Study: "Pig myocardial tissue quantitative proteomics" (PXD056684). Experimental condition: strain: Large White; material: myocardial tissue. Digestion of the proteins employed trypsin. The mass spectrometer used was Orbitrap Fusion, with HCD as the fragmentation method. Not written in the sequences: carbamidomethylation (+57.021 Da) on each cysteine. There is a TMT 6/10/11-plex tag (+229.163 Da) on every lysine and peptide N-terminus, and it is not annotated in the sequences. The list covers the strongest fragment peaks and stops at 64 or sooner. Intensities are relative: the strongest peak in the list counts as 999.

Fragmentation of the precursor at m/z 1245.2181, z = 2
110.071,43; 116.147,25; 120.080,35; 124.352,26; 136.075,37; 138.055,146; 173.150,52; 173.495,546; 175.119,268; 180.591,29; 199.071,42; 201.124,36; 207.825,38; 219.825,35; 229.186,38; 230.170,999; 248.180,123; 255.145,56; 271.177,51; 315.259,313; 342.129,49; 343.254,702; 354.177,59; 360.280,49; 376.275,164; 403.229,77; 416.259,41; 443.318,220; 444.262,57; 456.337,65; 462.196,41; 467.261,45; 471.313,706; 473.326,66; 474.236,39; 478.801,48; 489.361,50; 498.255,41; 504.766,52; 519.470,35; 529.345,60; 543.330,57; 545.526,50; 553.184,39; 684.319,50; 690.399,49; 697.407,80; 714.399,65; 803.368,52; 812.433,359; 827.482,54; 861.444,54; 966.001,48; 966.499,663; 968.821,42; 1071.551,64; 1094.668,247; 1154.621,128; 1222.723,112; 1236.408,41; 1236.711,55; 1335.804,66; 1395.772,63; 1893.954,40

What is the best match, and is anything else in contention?
LQPEDITQIQPQQLVLQLR 0.99

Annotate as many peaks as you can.
y1 at 175.119 | intact tag at 230.170 | y2-NH3 at 271.177 | a1 at 315.259 | int PED at 342.129 | b1 at 343.254 | int QPQ at 354.177 | y3 at 416.259 | a2 at 443.318 | int QIQP at 467.261 | b2 at 471.313 | y4 at 529.345 | int PEDITQ at 684.319 | b4 at 697.407 | b5 at 812.433 | y9 at 1094.668 | b8 at 1154.621 | y10 at 1222.723 | p-NH3 2+ at 1236.711 | y11 at 1335.804 | b10 at 1395.772

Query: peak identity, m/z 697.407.
m/z: 697.407 | Ion: b4 | Description: the first 4 residues (LQPE), charge 1+

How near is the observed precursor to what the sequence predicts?
m/z (calc) = 1245.2181; error = 0.0 ppm.

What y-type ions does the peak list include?
y1, y3, y4, y9, y10 and y11.

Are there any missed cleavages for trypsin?
The peptide contains none.